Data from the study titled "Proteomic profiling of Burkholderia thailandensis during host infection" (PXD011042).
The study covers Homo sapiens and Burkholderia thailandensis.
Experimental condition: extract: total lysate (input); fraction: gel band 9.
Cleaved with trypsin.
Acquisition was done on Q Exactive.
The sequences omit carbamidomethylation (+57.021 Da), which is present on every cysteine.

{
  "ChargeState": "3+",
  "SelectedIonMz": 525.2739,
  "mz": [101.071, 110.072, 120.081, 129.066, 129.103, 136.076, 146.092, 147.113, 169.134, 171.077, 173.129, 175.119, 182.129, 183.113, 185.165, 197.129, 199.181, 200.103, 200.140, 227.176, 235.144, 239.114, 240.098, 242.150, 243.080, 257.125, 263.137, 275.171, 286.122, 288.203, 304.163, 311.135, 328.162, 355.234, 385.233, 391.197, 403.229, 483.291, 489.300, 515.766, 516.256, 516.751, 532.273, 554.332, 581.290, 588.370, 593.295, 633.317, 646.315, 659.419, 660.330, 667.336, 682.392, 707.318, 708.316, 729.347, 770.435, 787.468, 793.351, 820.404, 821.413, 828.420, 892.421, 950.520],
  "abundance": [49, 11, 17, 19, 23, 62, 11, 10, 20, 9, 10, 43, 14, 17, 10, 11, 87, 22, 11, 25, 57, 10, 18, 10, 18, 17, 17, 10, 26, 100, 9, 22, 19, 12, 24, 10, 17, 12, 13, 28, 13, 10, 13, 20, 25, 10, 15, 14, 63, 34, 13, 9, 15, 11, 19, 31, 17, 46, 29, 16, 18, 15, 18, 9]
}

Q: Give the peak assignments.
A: 175.119: y1 +R, 288.203: y2 +L, 403.229: y3 +D, 532.273: y4 +E, 646.315: y5 +N, 793.351: y6 +M[+15.9949], 892.421: y7 +V, 227.176: b2 +LI, 355.234: b3 +Q, 483.291: b4 +Q, 554.332: b5 +A, 682.392: b6 +Q, 828.420: y7-CH4SO, 199.181: a2, 328.162: internal-QQA, 101.071: Imm-Q

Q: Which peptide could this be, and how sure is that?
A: LIQQAQVM[+15.9949]NEDLR
Certainty: 0.99

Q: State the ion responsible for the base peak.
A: m/z 288.203 is due to y2, that is, the last 2 residues (LR), charge 1+.

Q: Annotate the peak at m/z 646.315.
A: The ion at m/z 646.315 is y5, corresponding to the last 5 residues (NEDLR), charge 1+.

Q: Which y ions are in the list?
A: y1, y2, y3, y4, y5, y6 and y7.

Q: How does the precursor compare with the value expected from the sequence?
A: +4.4 ppm, based on a calculated m/z of 525.2716.